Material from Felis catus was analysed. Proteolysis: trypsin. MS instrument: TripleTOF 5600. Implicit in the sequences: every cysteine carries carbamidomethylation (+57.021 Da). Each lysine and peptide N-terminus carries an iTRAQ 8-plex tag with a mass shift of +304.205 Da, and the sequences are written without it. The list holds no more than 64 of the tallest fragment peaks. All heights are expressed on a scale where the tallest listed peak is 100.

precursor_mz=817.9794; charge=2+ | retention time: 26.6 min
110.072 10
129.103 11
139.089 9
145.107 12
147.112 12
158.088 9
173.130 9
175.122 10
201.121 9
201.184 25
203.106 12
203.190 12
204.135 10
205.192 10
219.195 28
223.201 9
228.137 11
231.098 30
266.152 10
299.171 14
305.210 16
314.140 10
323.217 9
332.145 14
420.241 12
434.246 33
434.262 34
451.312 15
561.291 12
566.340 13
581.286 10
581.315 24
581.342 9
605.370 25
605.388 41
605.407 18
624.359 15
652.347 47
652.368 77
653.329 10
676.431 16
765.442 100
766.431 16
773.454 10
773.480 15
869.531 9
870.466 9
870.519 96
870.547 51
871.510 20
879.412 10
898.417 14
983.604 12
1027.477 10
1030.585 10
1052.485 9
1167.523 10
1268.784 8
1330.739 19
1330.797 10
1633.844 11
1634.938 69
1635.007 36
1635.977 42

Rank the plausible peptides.
EFALPPAPGK, 90%

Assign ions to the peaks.
ion	m/z
y1	451.31
y3	605.39
y4	676.43
y5	773.48
y6	870.55
y7	983.60
b1	434.26
b2	581.32
b3	652.37
b4	765.44
b7	1030.59
a3	624.36
whole tag	305.21

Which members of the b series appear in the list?
b1, b2, b3, b4 and b7.

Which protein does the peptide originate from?
Trans-1,2-dihydrobenzene-1,2-diol dehydrogenase (BAX, A0ABI7Y9R1), residues 267 to 276.